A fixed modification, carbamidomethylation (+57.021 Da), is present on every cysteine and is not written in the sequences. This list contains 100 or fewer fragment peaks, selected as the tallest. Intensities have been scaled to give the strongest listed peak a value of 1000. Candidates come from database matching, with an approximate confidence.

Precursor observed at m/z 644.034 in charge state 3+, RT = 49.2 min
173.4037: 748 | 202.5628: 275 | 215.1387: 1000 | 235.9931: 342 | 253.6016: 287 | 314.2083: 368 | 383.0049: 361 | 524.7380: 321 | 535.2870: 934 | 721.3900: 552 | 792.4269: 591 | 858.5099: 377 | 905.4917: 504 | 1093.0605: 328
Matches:
1. TLVPLDISSVLASVTATSR	0.90
Mods: none; Chemical formula: C84H148N22O29; Monoisotopic mass: 1929.0783 Da; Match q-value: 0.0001; Protein match: 2-oxoisovalerate dehydrogenase subunit beta (bfmBAB, A0A0D8FVH4); Organism: Ferrimicrobium acidiphilum; Measured neutral mass: 1929.080 Da; Residues the ladder does not order: T1-L2, P4-V10, S13-V14, T15-R19
Assigned peaks: 535.2870 = y5; 721.3900 = y7; 792.4269 = y8; 905.4917 = y9; 215.1387 = b2; 314.2083 = b3

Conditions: The biological material was derived from Ferrimicrobium acidiphilum DSM 19497. Conditions of this sample: strain: DSM 19497; material: cells. The digest was prepared with trypsin. For these measurements the instrument was Orbitrap Fusion and fragmentation was done by HCD.